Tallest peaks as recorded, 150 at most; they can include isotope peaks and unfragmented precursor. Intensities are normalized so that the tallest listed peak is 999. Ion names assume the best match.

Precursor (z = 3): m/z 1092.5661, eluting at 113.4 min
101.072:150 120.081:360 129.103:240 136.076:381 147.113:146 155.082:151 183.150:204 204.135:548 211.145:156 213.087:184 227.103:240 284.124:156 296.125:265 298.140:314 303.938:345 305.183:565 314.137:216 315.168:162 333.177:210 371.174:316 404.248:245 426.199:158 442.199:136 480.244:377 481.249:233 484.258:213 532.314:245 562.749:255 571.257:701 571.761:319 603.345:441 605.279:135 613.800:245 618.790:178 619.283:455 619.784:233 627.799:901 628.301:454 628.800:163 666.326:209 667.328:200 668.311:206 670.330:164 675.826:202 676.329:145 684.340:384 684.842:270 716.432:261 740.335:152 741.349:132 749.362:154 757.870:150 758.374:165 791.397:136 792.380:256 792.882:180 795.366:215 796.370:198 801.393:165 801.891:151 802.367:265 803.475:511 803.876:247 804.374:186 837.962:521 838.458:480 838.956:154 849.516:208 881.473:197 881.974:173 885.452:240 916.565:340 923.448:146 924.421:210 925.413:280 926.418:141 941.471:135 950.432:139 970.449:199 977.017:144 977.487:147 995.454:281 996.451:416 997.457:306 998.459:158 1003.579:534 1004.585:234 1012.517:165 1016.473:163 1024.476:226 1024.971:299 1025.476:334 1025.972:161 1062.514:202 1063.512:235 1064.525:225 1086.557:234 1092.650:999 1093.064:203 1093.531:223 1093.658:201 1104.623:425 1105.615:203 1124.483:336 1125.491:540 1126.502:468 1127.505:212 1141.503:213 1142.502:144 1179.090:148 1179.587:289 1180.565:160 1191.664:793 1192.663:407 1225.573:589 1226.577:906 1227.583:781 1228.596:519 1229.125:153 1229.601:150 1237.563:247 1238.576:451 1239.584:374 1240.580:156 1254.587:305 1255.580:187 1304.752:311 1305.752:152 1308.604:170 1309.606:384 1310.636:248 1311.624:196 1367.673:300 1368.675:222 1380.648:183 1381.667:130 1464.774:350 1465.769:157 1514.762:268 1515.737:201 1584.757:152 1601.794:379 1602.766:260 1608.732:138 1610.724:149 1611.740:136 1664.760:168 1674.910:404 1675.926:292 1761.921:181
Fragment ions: 147.113 is y1; 305.183 is y3; 404.248 is y4; 532.314 is y5; 603.345 is y6; 716.432 is y7; 803.475 is y8; 916.565 is y9; 1003.579 is y10; 1104.623 is y11; 1191.664 is y12; 1304.752 is y13; 1464.774 is y14; 1674.910 is y16; 837.962 is y16 2+; 1761.921 is y17; 881.473 is y17 2+; 802.367 is b6; 970.449 is b8; 1141.503 is b10; 571.257 is b10 2+; 1254.587 is b11; 627.799 is b11 2+; 1367.673 is b12; 684.340 is b12 2+; 1514.762 is b13; 757.870 is b13 2+; 1601.794 is b14; 801.393 is b14 2+; 1180.565 is b21 2+; 129.103 is y1-H2O; 1124.483 is b10-NH3; 562.749 is b10-NH3 2+; 1237.563 is b11-NH3; 618.790 is b11-H2O 2+; 619.283 is b11-NH3 2+; 675.826 is b12-NH3 2+; 749.362 is b13-NH3 2+; 1584.757 is b14-NH3; 792.380 is b14-H2O 2+; 977.487 is b17-H2O 2+; 101.072 is a1; 1086.557 is parent-H2O 3+; 183.150 is int PI-CO; 211.145 is int PI; 213.087 is int DP; 284.124 is int DPA; 371.174 is int PIC[Carbamidomethyl]; 484.258 is int PIC[Carbamidomethyl]L; 120.081 is Imm-F; 571.761 is b10 2+ M+1; 619.784 is b11-NH3 2+ M+1; 628.301 is b11 2+ M+1; 628.800 is b11 2+ M+2; 676.329 is b12-NH3 2+ M+1; 684.842 is b12 2+ M+1; 758.374 is b13 2+ M+1; 792.882 is b14-H2O 2+ M+1; 801.891 is b14 2+ M+1; 838.458 is y16 2+ M+1; 838.956 is y16 2+ M+2; 881.974 is y17 2+ M+1; 1004.585 is y10 M+1; 1142.502 is b10 M+1; 1192.663 is y12 M+1; 1255.580 is b11 M+1; 1305.752 is y13 M+1; 1368.675 is b12 M+1; 1465.769 is y14 M+1; 1675.926 is y16 M+1
Proposed sequence: QLC[Carbamidomethyl]ERDPAGNILFSPIC[Carbamidomethyl]LSTSLSLAQVGTK [confident, 98%]
Modified residues: carbamidomethylation on C3 and carbamidomethylation on C17
Calculated monoisotopic mass: 3274.6690 Da
Mass error: +2.3 ppm
Matched intensity: 49%
Bond coverage: 20 of 29
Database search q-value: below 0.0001
Protein match: Serpin B5 (Serpinb5, P70124)
Taxon: Mus musculus
Precursor neutral mass: 3274.676 Da
Further peaks fit a co-eluting peptide: KSDLFQDDLYPDTAGPEAALEAEEWFEGK (3+, m/z 1091.17): 204.135 is y2; 333.177 is y3; 480.244 is y4; 666.326 is y5; 795.366 is y6; 995.454 is y8; 1062.514 is b9; 1225.573 is b10; 1308.604 is y11

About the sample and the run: In terms of species, the sample is from Mus musculus. Experimental condition: genotype: wild type; health: healthy. The proteins underwent trypsin digestion. Acquisition details: instrument Q Exactive HF-X, fragmentation HCD.